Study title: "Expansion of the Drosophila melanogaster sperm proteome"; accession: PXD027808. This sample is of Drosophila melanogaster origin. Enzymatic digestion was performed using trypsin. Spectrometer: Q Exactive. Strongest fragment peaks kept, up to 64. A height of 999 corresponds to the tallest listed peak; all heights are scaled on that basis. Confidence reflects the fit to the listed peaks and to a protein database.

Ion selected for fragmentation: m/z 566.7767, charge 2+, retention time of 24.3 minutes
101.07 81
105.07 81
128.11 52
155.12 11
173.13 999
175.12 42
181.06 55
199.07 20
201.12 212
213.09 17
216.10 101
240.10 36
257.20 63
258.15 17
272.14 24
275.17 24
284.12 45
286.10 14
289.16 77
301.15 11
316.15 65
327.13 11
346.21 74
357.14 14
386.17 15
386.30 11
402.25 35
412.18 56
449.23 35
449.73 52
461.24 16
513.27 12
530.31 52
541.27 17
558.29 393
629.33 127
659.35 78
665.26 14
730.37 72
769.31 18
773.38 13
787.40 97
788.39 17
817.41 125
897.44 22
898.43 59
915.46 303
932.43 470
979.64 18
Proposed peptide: TVDSTAPDAQK (0.99)
Molecular formula: C46H77N13O20
Calculated mass: 1131.5408 Da
Error: -1.7 ppm
Matched intensity: 66%
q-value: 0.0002
Neutral mass: 1131.539 Da
Order not shown by the fragments: T1-V2, Q10-K11
Ions assigned:
101.07 81 Q immonium
105.07 81 unassigned
128.11 52 unassigned
155.12 11 unassigned
173.13 999 a2
175.12 42 unassigned
181.06 55 unassigned
199.07 20 unassigned
201.12 212 b2
213.09 17 PD internal
216.10 101 unassigned
240.10 36 unassigned
257.20 63 unassigned
258.15 17 y2-NH3
272.14 24 unassigned
275.17 24 y2
284.12 45 APD internal
286.10 14 unassigned
289.16 77 unassigned
301.15 11 unassigned
316.15 65 b3
327.13 11 unassigned
346.21 74 y3
357.14 14 unassigned
386.17 15 unassigned
386.30 11 unassigned
402.25 35 unassigned
412.18 56 PDAQ internal
449.23 35 unassigned
449.73 52 unassigned
461.24 16 y4
513.27 12 unassigned
530.31 52 unassigned
541.27 17 y5-NH3
558.29 393 y5
629.33 127 y6
659.35 78 unassigned
665.26 14 unassigned
730.37 72 y7
769.31 18 unassigned
773.38 13 unassigned
787.40 97 unassigned
788.39 17 unassigned
817.41 125 y8
897.44 22 unassigned
898.43 59 unassigned
915.46 303 unassigned
932.43 470 y9
979.64 18 unassigned